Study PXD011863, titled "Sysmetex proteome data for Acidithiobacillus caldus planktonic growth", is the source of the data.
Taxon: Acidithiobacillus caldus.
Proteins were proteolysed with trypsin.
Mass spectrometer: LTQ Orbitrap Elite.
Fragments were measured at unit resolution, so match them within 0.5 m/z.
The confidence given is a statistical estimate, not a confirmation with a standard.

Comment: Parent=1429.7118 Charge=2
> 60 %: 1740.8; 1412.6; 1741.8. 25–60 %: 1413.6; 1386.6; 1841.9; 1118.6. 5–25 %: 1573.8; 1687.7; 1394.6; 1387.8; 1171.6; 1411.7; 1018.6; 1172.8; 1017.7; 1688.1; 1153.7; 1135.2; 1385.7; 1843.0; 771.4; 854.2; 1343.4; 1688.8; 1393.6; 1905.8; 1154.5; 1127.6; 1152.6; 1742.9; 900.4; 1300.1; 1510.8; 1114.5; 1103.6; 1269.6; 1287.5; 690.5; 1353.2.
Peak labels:
b7	854.2
b8	1017.7
b9	1118.6
y10-H2O	1153.7
y10-H2O iso1	1154.5
y10	1171.6
y10 iso1	1172.8
b15	1687.7
y16	1740.8
y16 iso1	1741.8
y17	1841.9
y17 iso1	1843.0
b17	1905.8
Interpretation: FINLQTHYTPAGQTDFAQAYALYPK
Match confidence: good
Competing matches: none
Modified residues: none
Elemental formula: C134H192N32O38
Calculated monoisotopic mass: 2857.4075 Da
Precursor error: +0.5 ppm
Matched intensity: 44%
Cleavages seen: 5 of 24
Measured neutral mass: 2857.409 Da
Residues the ladder does not order: F1-H7, P10-D15, F16-A17, Q18-K25